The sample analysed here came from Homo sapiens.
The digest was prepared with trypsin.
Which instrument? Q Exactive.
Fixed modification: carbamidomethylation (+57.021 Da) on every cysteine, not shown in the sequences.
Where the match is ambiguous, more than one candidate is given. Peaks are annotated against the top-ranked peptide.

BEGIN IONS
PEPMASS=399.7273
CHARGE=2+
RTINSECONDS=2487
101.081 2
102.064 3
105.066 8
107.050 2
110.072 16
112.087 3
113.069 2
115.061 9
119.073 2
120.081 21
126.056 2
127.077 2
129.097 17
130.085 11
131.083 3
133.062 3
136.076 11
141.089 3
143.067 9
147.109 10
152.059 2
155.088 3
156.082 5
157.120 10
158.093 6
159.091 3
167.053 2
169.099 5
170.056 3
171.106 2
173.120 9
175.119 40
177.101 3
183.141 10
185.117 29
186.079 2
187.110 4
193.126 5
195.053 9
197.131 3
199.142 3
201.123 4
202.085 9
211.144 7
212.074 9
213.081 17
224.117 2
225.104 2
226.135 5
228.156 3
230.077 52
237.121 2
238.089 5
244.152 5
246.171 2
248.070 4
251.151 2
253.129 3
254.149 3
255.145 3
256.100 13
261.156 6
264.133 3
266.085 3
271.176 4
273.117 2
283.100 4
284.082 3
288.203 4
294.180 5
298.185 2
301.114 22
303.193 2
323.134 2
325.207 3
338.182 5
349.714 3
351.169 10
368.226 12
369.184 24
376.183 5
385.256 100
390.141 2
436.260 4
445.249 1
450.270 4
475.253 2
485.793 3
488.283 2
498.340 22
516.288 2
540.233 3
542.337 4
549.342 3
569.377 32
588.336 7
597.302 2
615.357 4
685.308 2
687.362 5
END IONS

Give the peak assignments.
immonium R-NH3 112.087, y1-NH3 158.093, y1 175.119, internal IP 211.144, b2 230.077, y2-NH3 271.176, a3 273.117, b3-H2O 283.100, y2 288.203, b3 301.114, y3-NH3 368.226, y3 385.256, y4 498.340, y5 569.377

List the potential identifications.
DNAIPLR
Confidence: 95%
Other possibilities: none

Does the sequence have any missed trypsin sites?
None.

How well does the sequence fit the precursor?
The calculated m/z is 399.7271, so the error is +0.6 ppm.

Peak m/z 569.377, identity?
The ion observed at m/z 569.377 is y5. It represents the last 5 residues (AIPLR), charge 1+.

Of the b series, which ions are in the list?
b2 and b3.